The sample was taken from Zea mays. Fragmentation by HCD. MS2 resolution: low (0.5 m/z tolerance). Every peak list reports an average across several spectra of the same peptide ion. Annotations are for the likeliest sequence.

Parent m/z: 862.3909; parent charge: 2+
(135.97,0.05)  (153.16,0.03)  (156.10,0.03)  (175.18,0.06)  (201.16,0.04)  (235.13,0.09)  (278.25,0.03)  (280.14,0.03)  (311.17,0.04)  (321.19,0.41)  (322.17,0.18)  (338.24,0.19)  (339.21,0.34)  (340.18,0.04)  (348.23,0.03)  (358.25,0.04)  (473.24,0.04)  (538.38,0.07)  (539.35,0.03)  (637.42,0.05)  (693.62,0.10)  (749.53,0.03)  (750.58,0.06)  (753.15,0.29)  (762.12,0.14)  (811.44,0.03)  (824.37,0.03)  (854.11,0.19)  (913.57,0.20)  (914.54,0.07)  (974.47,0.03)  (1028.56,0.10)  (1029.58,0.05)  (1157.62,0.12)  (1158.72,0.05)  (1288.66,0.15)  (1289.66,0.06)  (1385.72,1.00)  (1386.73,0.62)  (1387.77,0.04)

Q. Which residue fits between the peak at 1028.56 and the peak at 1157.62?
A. Observed difference: 129.06. Matching residue: glutamate (E). Residue mass: 129.04.

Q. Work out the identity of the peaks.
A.
- 1385.72: y11
- 321.19: b3-H2O
- 339.21: b3
- 753.15: y12-H2O^2+
- 913.57: y7
- 338.24: y2
- 1288.66: y10
- 762.12: y12^2+
- 1157.62: y9
- 693.62: y11^2+
- 1028.56: y8
- 914.54: y7 iso1
- 538.38: y4
- 750.58: y6
- 175.18: y1
- 1289.66: y10 iso1
- 637.42: y5
- 1158.72: y9 iso1
- 1029.58: y8 iso1
- 311.17: a3
- 811.44: b7
- 974.47: b8

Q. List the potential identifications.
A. SNHPMEDYLVAEYR (0.99)